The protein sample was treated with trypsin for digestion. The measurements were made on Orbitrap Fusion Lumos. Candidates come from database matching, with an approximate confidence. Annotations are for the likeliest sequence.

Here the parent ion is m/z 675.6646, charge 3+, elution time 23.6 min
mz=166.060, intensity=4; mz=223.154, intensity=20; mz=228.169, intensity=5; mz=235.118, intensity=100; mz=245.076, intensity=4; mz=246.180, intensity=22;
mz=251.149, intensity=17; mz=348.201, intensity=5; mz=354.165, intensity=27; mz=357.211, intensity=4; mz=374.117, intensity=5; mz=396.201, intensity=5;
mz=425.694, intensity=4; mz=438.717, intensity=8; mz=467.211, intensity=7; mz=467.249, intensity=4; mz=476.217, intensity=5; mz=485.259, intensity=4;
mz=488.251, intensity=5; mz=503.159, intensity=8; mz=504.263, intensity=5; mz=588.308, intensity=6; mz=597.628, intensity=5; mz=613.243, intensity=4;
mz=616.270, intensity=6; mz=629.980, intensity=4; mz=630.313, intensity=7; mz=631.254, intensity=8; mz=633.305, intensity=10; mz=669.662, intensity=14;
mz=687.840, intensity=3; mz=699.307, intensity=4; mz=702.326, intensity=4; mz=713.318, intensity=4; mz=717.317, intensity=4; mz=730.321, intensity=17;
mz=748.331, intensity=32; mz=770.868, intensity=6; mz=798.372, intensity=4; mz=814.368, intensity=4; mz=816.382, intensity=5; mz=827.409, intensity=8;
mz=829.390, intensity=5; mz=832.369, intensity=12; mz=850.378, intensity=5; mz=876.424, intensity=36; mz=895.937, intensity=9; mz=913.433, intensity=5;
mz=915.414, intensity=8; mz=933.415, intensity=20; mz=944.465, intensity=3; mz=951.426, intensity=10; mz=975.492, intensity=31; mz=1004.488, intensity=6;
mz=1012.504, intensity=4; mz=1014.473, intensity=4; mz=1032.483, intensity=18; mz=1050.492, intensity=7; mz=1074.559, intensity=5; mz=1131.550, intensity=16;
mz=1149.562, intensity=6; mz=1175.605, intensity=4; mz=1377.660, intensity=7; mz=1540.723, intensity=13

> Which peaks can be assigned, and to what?
246.180: y_2 +VK | 504.263: y_4 +EE | 633.305: y_5 +E | 748.331: y_6 +D | 876.424: y_7 +K | 438.717: y_7++ | 975.492: y_8 +V | 488.251: y_8++ | 1074.559: y_9 +V | 1175.605: y_10 +T | 588.308: y_10++ | 1377.660: y_12 +SD | 1540.723: y_13 +Y | 770.868: y_13++ | 827.409: y_14++ +I | 895.937: y_15++ +H | 597.628: y_15+++ | 944.465: y_16++ +P | 629.980: y_16+++ | 235.118: b_2 +HP | 485.259: b_4 +HI | 850.378: b_7 +YSD | 425.694: b_7++ | 951.426: b_8 +T | 476.217: b_8++ | 1050.492: b_9 +V | 1149.562: b_10 +V | 228.169: y_2-H2O | 357.211: y_3-H2O | 730.321: y_6-H2O | 354.165: b_3-H2O | 467.249: b_4-H2O | 630.313: b_5-H2O | 832.369: b_7-H2O | 933.415: b_8-H2O | 467.211: b_8-H2O++ | 1032.483: b_9-H2O | 1131.550: b_10-H2O | 687.840: b_12-H2O++ | 669.662: precursor-H2O+++ | 223.154: internal HI-CO | 245.076: internal DE | 251.149: internal HI | 348.201: internal PHI | 374.117: internal DEE | 503.159: internal DEEE | 713.318: internal PHIYSD

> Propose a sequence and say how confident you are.
HPHIYSDTVVKDEEEVK (0.99)